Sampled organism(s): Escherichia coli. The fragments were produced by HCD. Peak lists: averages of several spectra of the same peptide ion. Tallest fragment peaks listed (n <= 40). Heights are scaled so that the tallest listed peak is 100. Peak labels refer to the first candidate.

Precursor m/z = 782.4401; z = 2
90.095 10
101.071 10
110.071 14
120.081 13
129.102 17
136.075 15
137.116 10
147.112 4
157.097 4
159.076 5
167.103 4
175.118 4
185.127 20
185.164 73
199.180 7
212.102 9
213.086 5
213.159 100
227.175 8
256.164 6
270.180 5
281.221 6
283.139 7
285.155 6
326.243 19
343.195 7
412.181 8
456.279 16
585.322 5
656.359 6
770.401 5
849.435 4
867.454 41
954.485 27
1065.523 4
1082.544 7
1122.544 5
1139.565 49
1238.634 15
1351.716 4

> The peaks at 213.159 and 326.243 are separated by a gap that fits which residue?
The residue matching the gap of 113.084 is leucine or isoleucine (L/I), residue mass 113.084.

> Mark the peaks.
- y1, 185.127
- y2, 256.164
- y3, 343.195
- y4, 456.279
- y5, 585.322
- y6, 656.359
- y7, 770.401
- y8, 867.454
- y9, 954.485
- y10, 1082.544
- y11, 1139.565
- y12, 1238.634
- y13, 1351.716
- b2, 213.159
- b3, 326.243
- y8-H2O, 849.435
- y10-NH3, 1065.523
- y11-NH3, 1122.544
- a2, 185.164
- internal VG-CO, 129.102
- internal VG, 157.097
- internal SA, 159.076
- internal LL-CO, 199.180
- internal PN, 212.102
- internal LL, 227.175
- internal LVG, 270.180
- internal PNA, 283.139
- internal VGQ, 285.155
- internal PNAE, 412.181
- imm Q, 101.071

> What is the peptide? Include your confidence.
VLLVGQSPNAELSAR[+10.0083] (prob. 99%)